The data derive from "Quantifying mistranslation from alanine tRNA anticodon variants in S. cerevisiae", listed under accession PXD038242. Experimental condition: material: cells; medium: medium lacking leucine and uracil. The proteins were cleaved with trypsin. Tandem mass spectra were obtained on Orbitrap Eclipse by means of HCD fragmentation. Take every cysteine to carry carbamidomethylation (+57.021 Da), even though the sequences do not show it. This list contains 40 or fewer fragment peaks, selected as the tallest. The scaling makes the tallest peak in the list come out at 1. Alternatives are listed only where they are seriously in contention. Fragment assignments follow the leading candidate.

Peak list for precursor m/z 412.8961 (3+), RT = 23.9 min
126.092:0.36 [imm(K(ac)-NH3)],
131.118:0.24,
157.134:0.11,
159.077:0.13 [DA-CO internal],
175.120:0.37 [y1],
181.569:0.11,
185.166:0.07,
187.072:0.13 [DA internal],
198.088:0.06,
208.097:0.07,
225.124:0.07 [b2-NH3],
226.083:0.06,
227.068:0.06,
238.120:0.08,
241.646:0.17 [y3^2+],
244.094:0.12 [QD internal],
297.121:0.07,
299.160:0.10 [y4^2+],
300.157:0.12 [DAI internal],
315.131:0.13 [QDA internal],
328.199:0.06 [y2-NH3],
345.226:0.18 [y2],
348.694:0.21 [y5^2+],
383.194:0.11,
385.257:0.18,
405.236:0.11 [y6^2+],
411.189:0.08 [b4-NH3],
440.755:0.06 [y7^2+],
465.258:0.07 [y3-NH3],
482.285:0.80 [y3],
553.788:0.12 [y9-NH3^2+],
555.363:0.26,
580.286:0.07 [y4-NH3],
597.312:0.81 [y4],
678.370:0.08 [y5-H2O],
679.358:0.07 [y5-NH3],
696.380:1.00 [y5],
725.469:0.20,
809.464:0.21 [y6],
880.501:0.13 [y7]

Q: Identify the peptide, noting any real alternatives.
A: LQDAIVDHK(ac)R
Conf.: 0.99

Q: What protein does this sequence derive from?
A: Eisosome protein 1 (EIS1, Q05050), residues 572 to 581.

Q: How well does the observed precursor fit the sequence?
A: The computed m/z is 412.8947; the error is therefore +3.4 ppm.

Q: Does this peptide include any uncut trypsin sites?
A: Missed sites: 0.